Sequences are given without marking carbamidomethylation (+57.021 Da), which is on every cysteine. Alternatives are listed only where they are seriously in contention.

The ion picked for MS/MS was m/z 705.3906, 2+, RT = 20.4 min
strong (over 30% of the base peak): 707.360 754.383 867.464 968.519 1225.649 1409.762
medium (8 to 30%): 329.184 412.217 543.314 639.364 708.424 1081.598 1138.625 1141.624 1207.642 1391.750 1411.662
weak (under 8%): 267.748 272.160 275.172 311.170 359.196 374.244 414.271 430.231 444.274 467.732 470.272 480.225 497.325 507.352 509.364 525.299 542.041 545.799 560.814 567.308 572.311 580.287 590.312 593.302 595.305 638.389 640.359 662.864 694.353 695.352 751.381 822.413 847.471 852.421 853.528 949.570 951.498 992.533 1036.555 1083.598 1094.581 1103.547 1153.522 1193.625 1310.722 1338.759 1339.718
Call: AISGLTIDGHAVGAK
ID confidence: 0.99
Theoretical neutral mass: 1408.7674 Da | Mass error: -0.6 ppm | Share of listed intensity explained: 55% | Bonds covered: 10 of 14
Identified fragments: 272.160 -> b3, 275.172 -> y3, 311.170 -> b4-H2O, 329.184 -> b4, 359.196 -> SGLT internal, 374.244 -> y4, 525.299 -> b6-H2O, 543.314 -> b6, 560.814 -> y12-H2O 2+, 638.389 -> b7-H2O, 639.364 -> y7, 754.383 -> y8, 867.464 -> y9, 951.498 -> y10-NH3, 968.519 -> y10, 1036.555 -> b11, 1081.598 -> y11, 1138.625 -> y12, 1207.642 -> y13-H2O, 1225.649 -> y13, 1338.759 -> y14

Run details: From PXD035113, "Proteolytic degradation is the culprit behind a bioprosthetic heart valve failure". Species sampled: Homo sapiens. The study asks which factors drive structural valve deterioration of bioprosthetic heart valves fixed with ethylene glycol diglycidyl ether (EGDE) instead of glutaraldehyde. Proteomes of EGDE-treated bioprosthetic valves explanted because of structural valve deterioration were compared with native aortic valves excised for calcific aortic valve disease. Peptides were produced with trypsin as the protease. The instrument used was maXis.